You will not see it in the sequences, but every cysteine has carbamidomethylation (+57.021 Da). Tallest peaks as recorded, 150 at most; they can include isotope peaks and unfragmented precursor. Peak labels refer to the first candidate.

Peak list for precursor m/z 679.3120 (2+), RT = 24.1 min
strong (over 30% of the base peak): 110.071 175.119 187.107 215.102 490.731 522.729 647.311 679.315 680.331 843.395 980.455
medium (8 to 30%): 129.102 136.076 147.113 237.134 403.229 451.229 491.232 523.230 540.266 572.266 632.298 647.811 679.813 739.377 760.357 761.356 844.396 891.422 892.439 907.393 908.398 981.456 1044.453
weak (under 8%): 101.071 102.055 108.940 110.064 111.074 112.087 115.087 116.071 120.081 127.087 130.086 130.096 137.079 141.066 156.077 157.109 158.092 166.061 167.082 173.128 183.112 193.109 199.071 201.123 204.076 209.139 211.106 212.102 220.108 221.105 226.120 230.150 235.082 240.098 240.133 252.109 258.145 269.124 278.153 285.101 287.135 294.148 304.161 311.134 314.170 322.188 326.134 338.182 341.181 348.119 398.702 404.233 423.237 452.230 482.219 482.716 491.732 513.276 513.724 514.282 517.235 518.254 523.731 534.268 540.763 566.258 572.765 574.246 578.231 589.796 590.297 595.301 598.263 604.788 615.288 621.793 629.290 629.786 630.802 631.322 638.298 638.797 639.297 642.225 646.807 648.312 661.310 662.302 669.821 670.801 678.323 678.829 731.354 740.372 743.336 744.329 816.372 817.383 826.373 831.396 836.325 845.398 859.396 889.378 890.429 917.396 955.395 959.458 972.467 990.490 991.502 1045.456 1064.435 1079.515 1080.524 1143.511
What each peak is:
m/z 101.071: imm. Q
m/z 102.055: imm. E
m/z 110.071: imm. H
m/z 111.074: imm. H isotope
m/z 112.087: imm. R-NH3
m/z 157.109: y1-H2O
m/z 158.092: y1-NH3
m/z 175.119: y1
m/z 187.107: a2
m/z 209.139: int. VH-CO
m/z 215.102: b2
m/z 237.134: int. VH
m/z 285.101: int. HM[Oxidation]
m/z 287.135: y2-NH3
m/z 304.161: y2
m/z 314.170: b3
m/z 403.229: y3
m/z 404.233: y3 isotope
m/z 423.237: a4
m/z 451.229: b4
m/z 452.230: b4 isotope
m/z 490.731: y8-CH4SO²⁺
m/z 491.232: y8-CH4SO²⁺ isotope
m/z 491.732: y8-CH4SO²⁺ 2nd isotope
m/z 513.724: y8-H2O²⁺
m/z 518.254: y4
m/z 522.729: y8²⁺
m/z 523.230: y8²⁺ isotope
m/z 523.731: y8²⁺ 2nd isotope
m/z 534.268: b5-CH4SO
m/z 540.266: y9-CH4SO²⁺
m/z 540.763: y9-CH4SO²⁺ isotope
m/z 572.266: y9²⁺
m/z 572.765: y9²⁺ isotope
m/z 589.796: y10-CH4SO²⁺
m/z 590.297: y10-CH4SO²⁺ isotope
m/z 598.263: b5
m/z 621.793: y10²⁺
m/z 632.298: y5
m/z 647.311: precursor-CH4SO²⁺
m/z 647.811: precursor-CH4SO²⁺ isotope
m/z 648.312: precursor-CH4SO²⁺ 2nd isotope
m/z 670.801: precursor-NH3²⁺
m/z 679.315: precursor²⁺
m/z 679.813: precursor²⁺ isotope
m/z 743.336: y6-NH3
m/z 760.357: y6
m/z 761.356: y6 isotope
m/z 843.395: y7-CH4SO
m/z 844.396: y7-CH4SO isotope
m/z 845.398: y7-CH4SO 2nd isotope
m/z 889.378: y7-H2O
m/z 907.393: y7
m/z 908.398: y7 isotope
m/z 955.395: b8
m/z 980.455: y8-CH4SO
m/z 981.456: y8-CH4SO isotope
m/z 1044.453: y8
m/z 1045.456: y8 isotope
m/z 1079.515: y9-CH4SO
m/z 1080.524: y9-CH4SO isotope
m/z 1143.511: y9
Best match: DVVHM[Oxidation]QNDVER 0.99
Calculated mass: 1356.6092 Da
Explained intensity: 71%
Bond coverage: 10 of 10
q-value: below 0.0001
Order taken from the database: none

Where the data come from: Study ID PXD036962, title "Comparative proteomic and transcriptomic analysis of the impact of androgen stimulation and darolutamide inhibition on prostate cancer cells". Source species: Homo sapiens. VCaP cells lysed in 5% SDS, trypsin digestion (S-trap), high-pH reverse phase fractionation into 6 fractions, 2 h nanoLC-MS/MS on Q Exactive Plus, label-free quantification with MaxQuant. The sample: strain: VCaP; material: prostate cancer cell line. Enzyme: trypsin. These are HCD spectra acquired on Q Exactive Plus.